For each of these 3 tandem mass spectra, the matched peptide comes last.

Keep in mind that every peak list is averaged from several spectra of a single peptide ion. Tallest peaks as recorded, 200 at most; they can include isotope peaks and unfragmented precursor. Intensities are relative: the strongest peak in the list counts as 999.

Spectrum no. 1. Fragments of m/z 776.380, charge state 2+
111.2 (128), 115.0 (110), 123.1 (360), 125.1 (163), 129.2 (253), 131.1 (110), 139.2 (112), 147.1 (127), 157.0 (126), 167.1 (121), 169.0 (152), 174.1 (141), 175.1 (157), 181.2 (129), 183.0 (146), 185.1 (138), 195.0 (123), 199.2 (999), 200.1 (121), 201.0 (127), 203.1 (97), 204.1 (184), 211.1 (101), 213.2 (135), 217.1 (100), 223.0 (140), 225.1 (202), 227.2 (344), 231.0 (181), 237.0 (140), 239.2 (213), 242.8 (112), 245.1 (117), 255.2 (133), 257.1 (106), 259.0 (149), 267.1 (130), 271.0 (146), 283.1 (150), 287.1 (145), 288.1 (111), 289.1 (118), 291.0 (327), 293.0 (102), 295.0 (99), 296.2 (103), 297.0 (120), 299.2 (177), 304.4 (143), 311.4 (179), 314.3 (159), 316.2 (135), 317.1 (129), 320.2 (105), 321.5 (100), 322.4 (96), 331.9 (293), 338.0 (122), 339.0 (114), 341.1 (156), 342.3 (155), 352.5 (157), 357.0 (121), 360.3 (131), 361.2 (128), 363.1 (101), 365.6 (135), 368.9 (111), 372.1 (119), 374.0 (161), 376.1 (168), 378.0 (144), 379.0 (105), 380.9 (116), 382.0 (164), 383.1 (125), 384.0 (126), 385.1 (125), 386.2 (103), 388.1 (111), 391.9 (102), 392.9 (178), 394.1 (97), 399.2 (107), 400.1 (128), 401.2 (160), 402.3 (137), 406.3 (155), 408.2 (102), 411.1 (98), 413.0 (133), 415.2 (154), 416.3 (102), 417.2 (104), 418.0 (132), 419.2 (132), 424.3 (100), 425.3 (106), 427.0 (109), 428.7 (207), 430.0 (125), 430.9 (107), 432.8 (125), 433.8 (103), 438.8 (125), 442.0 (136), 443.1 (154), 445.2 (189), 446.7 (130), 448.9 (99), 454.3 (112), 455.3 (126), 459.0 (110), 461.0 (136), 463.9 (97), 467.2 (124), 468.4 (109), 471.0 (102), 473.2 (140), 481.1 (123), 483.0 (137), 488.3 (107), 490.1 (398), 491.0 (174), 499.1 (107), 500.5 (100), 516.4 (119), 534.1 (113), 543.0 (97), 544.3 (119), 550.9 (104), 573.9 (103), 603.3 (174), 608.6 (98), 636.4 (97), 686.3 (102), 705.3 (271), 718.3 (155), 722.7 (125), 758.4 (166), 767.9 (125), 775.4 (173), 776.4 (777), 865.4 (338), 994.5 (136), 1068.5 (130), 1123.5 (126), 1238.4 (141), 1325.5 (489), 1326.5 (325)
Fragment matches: 199.2 a2, 1325.5 y12, 490.1 y5, 227.2 b2, 865.4 y8, 291.0 y3, 1326.5 y12 M+1, 204.1 y2, 491.0 y5 M+1, 603.3 y6, 401.2 a4 or y4-H2O, 718.3 y7, 1238.4 y11, 994.5 y9, 419.2 y4, 147.1 y1, 1123.5 y10, 296.2 b3-H2O, 411.1 b4-H2O
Assignment: LLSDEEFDIAQSGK
Certainty: secure
PTMs: none
Intensity explained: 21%
Backbone bonds with an ion: 12 of 13
Order taken from the database: none

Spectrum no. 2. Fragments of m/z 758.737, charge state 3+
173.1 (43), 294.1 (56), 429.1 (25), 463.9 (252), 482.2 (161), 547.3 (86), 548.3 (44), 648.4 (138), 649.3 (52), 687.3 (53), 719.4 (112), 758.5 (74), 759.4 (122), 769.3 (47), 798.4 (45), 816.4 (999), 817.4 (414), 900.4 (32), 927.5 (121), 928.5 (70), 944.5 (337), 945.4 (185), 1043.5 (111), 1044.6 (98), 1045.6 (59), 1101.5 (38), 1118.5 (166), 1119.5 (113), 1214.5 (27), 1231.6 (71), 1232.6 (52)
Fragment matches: 816.4 y8, 944.5 y9, 463.9 y9-H2O(2+), 945.4 y9 M+1, 1118.5 b11, 482.2 b5, 648.4 y6, 927.5 y9-NH3, 1119.5 b11 M+1, 719.4 y7, 1043.5 y10, 547.3 y5, 1231.6 b12, 928.5 y9-NH3 M+1, 294.1 b3-H2O, 649.3 y6 M+1, 1232.6 b12 M+1, 769.3 b15-H2O(2+), 798.4 y8-H2O, 900.4 b18(2+)
Assignment: PTIAVFSTGDELVQPATATLSR
Certainty: probable
PTMs: none
Intensity explained: 76%
Backbone bonds with an ion: 9 of 21
Order taken from the database: P1-V5, F6-E11, T19-R22

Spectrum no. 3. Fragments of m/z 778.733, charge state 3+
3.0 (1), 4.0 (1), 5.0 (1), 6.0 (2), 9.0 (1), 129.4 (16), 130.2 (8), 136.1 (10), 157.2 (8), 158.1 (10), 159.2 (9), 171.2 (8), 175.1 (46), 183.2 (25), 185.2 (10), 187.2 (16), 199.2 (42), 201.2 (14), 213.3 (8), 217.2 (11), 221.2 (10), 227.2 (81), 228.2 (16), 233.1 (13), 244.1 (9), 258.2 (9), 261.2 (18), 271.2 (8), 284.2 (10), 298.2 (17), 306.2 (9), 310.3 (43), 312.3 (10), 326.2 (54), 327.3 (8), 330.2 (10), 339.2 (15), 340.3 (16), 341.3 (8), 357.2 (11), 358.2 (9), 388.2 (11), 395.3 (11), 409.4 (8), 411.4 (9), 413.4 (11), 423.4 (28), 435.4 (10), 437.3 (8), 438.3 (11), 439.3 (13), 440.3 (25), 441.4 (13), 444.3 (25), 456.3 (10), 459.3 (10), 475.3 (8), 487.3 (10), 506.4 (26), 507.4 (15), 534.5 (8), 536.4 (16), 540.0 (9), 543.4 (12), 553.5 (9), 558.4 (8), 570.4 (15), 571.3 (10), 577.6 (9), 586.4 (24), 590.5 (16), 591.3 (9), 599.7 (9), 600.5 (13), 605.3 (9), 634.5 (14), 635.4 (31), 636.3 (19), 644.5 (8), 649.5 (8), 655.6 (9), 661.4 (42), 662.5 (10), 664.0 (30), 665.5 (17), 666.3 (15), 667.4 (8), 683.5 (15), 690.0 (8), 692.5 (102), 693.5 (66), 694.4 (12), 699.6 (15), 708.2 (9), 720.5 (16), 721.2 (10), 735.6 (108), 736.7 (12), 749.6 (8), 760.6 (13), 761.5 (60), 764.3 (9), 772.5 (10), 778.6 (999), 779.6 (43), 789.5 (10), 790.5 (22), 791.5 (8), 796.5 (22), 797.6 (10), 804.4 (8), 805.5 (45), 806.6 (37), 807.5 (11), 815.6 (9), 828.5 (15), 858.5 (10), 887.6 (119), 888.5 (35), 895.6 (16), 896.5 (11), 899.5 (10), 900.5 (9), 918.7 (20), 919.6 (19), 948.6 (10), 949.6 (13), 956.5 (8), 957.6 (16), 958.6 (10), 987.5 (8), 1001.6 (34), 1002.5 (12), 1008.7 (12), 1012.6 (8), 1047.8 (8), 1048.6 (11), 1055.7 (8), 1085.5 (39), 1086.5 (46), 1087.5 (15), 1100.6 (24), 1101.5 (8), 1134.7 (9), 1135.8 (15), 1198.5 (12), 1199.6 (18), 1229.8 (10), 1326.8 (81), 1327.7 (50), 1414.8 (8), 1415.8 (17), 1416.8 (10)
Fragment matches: 887.6 y8, 1326.8 y12, 1327.7 y12 M+1, 175.1 y1, 661.4 y6, 888.5 y8 M+1, 1001.6 y9, 664.0 y12(2+), 444.3 y8(2+), 1100.6 y10, 586.4 b5, 790.5 y7, 796.5 b7, 261.2 b2, 590.5 y5, 895.6 b8, 720.5 y13(2+), 683.5 b6, 828.5 b15-H2O(2+), 233.1 a2, 1008.7 b9, 1002.5 y9 M+1, 388.2 y3, 896.5 b8 M+1, 459.3 y4, 772.5 y7-H2O, 487.3 b4, 662.5 y6 M+1, 797.6 b7 M+1, 1229.8 y11, 330.2 a3, 553.5 b10(2+), 791.5 y7 M+1, 1101.5 y10 M+1, 157.2 y1-H2O, 558.4 a5
Assignment: MEPEVPLVIPEVNPEAMANVR
Certainty: secure
PTMs: none
Intensity explained: 22%
Backbone bonds with an ion: 17 of 20
Order taken from the database: M1-E2, P3-E4, N19-V20

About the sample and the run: The sample under study is from Zea mays. Peptide fragmentation: HCD. Fragment tolerance: 0.5 m/z.